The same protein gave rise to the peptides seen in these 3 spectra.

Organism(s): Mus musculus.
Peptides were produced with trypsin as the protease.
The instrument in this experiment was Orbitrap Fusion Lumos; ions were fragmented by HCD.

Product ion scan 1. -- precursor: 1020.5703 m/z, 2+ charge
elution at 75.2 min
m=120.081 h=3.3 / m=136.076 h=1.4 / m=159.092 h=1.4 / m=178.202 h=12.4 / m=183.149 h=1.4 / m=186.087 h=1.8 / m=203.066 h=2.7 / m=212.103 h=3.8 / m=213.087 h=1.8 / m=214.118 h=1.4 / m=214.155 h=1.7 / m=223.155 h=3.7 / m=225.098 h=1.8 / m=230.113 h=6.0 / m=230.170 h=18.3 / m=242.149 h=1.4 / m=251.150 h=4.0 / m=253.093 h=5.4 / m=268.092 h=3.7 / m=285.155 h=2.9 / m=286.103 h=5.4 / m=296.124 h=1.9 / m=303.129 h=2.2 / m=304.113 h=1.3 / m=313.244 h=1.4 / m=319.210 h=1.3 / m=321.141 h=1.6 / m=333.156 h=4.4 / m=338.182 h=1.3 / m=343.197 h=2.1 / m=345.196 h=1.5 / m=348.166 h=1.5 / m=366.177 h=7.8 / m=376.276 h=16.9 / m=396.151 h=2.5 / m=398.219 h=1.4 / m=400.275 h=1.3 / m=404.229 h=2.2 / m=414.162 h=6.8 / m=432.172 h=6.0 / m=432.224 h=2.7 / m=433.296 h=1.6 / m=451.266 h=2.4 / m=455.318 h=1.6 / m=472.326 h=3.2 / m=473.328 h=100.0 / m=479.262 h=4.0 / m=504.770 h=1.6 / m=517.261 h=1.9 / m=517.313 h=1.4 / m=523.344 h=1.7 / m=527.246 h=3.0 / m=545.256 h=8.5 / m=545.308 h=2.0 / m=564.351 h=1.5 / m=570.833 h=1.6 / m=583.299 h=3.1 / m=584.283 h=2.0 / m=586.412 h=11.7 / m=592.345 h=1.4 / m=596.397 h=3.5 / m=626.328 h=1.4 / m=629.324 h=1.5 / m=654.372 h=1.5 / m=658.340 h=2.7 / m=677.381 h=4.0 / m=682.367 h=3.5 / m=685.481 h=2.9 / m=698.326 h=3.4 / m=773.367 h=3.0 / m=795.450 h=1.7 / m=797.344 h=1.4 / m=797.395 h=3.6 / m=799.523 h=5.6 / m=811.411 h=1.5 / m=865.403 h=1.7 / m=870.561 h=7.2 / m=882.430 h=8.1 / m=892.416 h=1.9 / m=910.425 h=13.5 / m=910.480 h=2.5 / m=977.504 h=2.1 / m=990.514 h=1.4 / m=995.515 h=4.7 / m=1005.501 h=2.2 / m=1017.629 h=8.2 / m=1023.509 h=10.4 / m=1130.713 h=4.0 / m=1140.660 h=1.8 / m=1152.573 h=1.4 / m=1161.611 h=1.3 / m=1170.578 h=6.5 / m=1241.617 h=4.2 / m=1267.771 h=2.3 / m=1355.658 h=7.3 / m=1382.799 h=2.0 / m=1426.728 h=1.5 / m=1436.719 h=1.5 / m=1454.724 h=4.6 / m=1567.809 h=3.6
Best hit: DSTQLLDHLFANVIPK(tmt) (99%)
Identified fragments:
m/z 120.081: immonium F
m/z 186.087: internal AN
m/z 203.066: b2
m/z 212.103: internal TQ-18
m/z 214.118: internal NV
m/z 214.155: internal QL-28
m/z 223.155: internal HL-28
m/z 225.098: internal DH-28
m/z 230.113: internal TQ
m/z 230.170: cleaved tag
m/z 242.149: internal QL
m/z 251.150: internal HL
m/z 253.093: internal DH
m/z 285.155: internal ANV
m/z 286.103: b3-18
m/z 304.113: b3
m/z 333.156: internal FAN
m/z 343.197: internal TQL
m/z 366.177: internal LDH
m/z 376.276: y1
m/z 398.219: internal HLF
m/z 414.162: b4-18
m/z 432.172: b4
m/z 432.224: internal FANV
m/z 455.318: y2-18
m/z 473.328: y2
m/z 479.262: internal LLDH
m/z 517.261: a5
m/z 527.246: b5-18
m/z 545.256: b5
m/z 586.412: y3
m/z 658.340: b6
m/z 685.481: y4
m/z 773.367: b7
m/z 799.523: y5
m/z 870.561: y6
m/z 882.430: a8
m/z 892.416: b8-18
m/z 910.425: b8
m/z 995.515: a9
m/z 1005.501: b9-18
m/z 1017.629: y7
m/z 1023.509: b9
m/z 1130.713: y8
m/z 1152.573: b10-18
m/z 1170.578: b10
m/z 1241.617: b11
m/z 1267.771: y9
m/z 1355.658: b12
m/z 1382.799: y10
m/z 1426.728: a13
m/z 1436.719: b13-18
m/z 1454.724: b13
m/z 1567.809: b14

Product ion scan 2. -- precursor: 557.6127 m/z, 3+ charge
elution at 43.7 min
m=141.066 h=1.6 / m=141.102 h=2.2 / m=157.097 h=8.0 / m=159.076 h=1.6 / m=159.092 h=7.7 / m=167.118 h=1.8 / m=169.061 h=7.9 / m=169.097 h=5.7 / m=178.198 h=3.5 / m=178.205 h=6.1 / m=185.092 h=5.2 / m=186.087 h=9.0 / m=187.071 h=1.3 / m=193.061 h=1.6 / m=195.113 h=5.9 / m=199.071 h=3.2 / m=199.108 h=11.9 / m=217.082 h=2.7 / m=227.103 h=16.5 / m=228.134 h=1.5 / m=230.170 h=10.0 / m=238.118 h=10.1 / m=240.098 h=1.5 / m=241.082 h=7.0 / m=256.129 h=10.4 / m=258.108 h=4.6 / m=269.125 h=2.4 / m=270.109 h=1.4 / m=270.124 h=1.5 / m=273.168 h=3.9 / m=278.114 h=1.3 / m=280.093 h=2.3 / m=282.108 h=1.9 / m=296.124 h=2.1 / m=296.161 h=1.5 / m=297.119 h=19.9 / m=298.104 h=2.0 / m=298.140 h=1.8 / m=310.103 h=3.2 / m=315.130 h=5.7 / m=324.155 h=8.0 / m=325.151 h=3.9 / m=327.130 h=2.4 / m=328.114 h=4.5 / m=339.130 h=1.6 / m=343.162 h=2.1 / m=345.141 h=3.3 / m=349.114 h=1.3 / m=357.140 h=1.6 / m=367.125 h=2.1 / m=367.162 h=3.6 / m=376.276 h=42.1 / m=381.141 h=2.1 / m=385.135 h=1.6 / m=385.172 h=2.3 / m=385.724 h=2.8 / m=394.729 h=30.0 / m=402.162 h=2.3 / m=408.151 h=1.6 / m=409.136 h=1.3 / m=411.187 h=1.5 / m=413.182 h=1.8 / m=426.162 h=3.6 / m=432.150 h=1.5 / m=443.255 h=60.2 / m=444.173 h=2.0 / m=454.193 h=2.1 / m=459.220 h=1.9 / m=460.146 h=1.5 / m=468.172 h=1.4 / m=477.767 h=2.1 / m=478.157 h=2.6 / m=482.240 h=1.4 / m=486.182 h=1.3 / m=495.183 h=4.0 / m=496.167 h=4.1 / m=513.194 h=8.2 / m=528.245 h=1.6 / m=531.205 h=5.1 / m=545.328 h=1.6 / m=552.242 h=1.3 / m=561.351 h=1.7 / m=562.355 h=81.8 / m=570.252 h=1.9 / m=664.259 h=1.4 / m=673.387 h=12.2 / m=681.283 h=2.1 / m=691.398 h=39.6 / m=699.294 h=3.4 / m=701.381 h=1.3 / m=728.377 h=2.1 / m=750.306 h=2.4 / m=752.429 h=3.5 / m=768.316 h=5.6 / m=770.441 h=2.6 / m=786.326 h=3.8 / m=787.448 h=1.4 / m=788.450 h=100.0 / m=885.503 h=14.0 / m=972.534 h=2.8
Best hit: EGQESPASPPEWK(tmt) (99%)
Identified fragments:
m/z 141.102: internal PA-28
m/z 157.097: internal SP-28
m/z 159.076: a2
m/z 159.092: immonium W
m/z 167.118: internal PP-28
m/z 169.061: b2-18
m/z 169.097: internal PA
m/z 185.092: internal SP
m/z 186.087: internal GQ
m/z 187.071: b2
m/z 195.113: internal PP
m/z 199.071: internal ES-18
m/z 199.108: internal PE-28
m/z 217.082: internal ES
m/z 227.103: internal PE
m/z 230.170: cleaved tag
m/z 238.118: internal SPA-18
m/z 240.098: internal QE-18
m/z 256.129: internal SPA
m/z 258.108: internal QE
m/z 273.168: y2-17^2
m/z 297.119: b3-18
m/z 298.104: b3-17
m/z 315.130: b3
m/z 324.155: internal PPE
m/z 327.130: internal QES-18
m/z 343.162: internal SPAS
m/z 345.141: internal QES
m/z 376.276: y1
m/z 385.172: internal ESPA
m/z 385.724: y4-18^2
m/z 394.729: y4^2
m/z 402.162: internal GQES
m/z 411.187: internal SPPE
m/z 413.182: internal PEW
m/z 426.162: b4-18
m/z 443.255: y5^2
m/z 444.173: b4
m/z 477.767: y6-18^2
m/z 513.194: b5-18
m/z 531.205: b5
m/z 545.328: y2-17
m/z 562.355: y2
m/z 673.387: y3-18
m/z 681.283: b7-18
m/z 691.398: y3
m/z 699.294: b7
m/z 768.316: b8-18
m/z 770.441: y4-18
m/z 786.326: b8
m/z 788.450: y4
m/z 885.503: y5
m/z 972.534: y6

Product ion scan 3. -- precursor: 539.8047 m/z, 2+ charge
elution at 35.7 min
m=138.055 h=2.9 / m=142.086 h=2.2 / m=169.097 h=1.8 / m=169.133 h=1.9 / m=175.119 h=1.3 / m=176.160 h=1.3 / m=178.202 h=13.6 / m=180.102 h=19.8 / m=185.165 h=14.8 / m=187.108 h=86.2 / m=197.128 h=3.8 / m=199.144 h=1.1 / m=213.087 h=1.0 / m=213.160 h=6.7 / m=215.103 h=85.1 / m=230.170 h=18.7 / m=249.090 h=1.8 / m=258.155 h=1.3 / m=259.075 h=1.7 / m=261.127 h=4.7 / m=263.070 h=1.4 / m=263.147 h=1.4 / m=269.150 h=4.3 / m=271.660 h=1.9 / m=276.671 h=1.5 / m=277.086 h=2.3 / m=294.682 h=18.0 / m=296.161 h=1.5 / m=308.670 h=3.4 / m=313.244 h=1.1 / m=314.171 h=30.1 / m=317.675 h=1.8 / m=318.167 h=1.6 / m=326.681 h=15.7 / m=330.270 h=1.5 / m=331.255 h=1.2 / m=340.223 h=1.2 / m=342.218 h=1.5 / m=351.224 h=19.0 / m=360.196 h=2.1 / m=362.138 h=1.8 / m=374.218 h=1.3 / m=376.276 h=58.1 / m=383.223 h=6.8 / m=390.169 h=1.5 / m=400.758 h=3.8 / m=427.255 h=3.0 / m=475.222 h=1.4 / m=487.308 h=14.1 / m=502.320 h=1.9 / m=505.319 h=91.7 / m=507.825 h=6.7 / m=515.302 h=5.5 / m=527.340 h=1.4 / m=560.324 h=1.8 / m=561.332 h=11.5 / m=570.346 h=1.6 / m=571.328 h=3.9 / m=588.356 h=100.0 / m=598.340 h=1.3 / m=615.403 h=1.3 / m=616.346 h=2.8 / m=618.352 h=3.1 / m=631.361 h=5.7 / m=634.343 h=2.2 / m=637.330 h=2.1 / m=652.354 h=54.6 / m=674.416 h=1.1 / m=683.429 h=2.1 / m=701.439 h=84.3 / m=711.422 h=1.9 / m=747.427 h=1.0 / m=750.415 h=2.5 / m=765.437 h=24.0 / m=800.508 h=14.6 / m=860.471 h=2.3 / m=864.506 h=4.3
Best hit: DVVLM(ox)EK(tmt) (99%)
Identified fragments:
m/z 185.165: internal VL-28
m/z 187.108: a2
m/z 199.144: internal VV
m/z 213.160: internal VL
m/z 215.103: b2
m/z 230.170: cleaved tag
m/z 249.090: internal M(ox)E-28
m/z 259.075: internal M(ox)E-18
m/z 261.127: internal LM(ox)
m/z 277.086: internal M(ox)E
m/z 296.161: b3-18
m/z 314.171: b3
m/z 351.224: y4-64^2
m/z 360.196: internal VLM(ox)
m/z 374.218: y4-18^2
m/z 376.276: y1
m/z 383.223: y4^2
m/z 390.169: internal LM(ox)E
m/z 427.255: b4
m/z 487.308: y2-18
m/z 505.319: y2
m/z 588.356: y3-64
m/z 634.343: y3-18
m/z 652.354: y3
m/z 701.439: y4-64
m/z 747.427: y4-18
m/z 765.437: y4
m/z 800.508: y5-64
m/z 864.506: y5

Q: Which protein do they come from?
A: Dimethylglycine dehydrogenase, mitochondrial (Dmgdh, Q9DBT9).

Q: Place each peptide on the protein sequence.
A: EGQESPASPPEWK (28-40), DVVLMEK (68-74), DSTQLLDHLFANVIPK (539-554).

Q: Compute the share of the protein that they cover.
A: 36 of 869 amino acid residues (4%).